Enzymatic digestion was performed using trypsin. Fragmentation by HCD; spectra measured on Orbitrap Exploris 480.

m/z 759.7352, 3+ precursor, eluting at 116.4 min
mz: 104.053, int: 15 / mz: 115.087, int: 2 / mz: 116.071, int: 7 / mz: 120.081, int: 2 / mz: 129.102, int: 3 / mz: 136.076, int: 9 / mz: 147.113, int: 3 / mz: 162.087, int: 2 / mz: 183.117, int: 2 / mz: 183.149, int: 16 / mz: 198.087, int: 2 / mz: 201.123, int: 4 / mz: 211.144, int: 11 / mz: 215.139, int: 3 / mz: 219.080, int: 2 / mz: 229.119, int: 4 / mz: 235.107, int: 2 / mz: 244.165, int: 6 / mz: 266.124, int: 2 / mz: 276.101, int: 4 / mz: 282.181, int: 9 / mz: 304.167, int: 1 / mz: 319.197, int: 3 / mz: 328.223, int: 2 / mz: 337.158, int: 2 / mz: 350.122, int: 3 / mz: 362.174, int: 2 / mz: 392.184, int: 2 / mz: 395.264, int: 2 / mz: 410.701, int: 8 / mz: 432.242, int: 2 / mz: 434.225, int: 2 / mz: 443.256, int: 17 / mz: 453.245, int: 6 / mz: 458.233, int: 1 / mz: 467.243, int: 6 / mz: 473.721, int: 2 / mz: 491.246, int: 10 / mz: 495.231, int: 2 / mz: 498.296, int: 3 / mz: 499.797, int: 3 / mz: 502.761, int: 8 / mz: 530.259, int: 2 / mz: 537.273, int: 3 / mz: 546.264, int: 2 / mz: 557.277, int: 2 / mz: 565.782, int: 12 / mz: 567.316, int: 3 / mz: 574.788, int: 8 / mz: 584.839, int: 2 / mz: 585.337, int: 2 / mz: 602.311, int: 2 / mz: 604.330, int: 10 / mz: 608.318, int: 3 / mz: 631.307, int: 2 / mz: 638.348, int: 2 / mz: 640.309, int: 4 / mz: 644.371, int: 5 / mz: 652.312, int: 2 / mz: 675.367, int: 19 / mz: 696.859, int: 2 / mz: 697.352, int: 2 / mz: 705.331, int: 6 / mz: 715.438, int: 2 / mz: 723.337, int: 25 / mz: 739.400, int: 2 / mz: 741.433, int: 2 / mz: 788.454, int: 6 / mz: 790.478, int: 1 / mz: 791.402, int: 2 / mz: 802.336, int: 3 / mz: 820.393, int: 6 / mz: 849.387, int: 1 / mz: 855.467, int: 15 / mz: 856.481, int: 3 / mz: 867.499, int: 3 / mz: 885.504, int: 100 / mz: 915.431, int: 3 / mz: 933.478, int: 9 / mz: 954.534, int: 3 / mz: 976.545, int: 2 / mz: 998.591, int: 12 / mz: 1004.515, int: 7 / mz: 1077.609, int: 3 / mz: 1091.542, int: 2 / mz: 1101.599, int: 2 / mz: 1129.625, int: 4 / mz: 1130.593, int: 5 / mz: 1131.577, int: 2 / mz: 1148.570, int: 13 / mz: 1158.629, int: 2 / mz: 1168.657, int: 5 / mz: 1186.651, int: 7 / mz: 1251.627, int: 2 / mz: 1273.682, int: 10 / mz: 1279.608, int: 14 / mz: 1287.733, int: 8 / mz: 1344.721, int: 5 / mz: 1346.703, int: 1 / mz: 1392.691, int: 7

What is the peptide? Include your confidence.
AGHAGTLDPLASGMLPIALGDATK [almost certain]

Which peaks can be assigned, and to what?
y1: 147.113
y3: 319.197
y4: 434.225
y5: 491.246
y6: 604.330
y7: 675.367
y8: 788.454
y9: 885.504
y9(2+): 443.256
y10: 998.591
y10(2+): 499.797
y11: 1129.625
y12: 1186.651
y13: 1273.682
y14: 1344.721
b3: 266.124
b4: 337.158
b6: 495.231
b7: 608.318
b8: 723.337
b8(2+): 362.174
b9: 820.393
b9(2+): 410.701
b10: 933.478
b10(2+): 467.243
b11: 1004.515
b11(2+): 502.761
b12: 1091.542
b13: 1148.570
b13(2+): 574.788
b14: 1279.608
b14(2+): 640.309
b15: 1392.691
y1-18: 129.102
y2-17(2+): 116.071
y9-18: 867.499
b8-18: 705.331
b10-18(2+): 458.233
b12-18(2+): 537.273
b13-18(2+): 565.782
b14-18(2+): 631.307
internal PL-28: 183.149
internal LD-28: 201.123
internal PL: 211.144
internal TL: 215.139
internal LD: 229.119
internal SGM: 276.101
internal PLA: 282.181
internal LPIA: 395.264
internal PLASGM: 557.277
internal PIALGD: 567.316
immonium M: 104.053

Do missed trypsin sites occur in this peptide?
Zero.

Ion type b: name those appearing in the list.
b3, b4, b6, b7, b8, b9, b10, b11, b12, b13, b14 and b15.

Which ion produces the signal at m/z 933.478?
m/z: 933.478 | Ion: b10 | Description: the first 10 residues (AGHAGTLDPL), charge 1+

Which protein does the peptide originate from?
tRNA pseudouridine synthase B (truB, Q1MN41, Rhizobium johnstonii), residues 42 to 65; number of other genes with the same peptide: 1.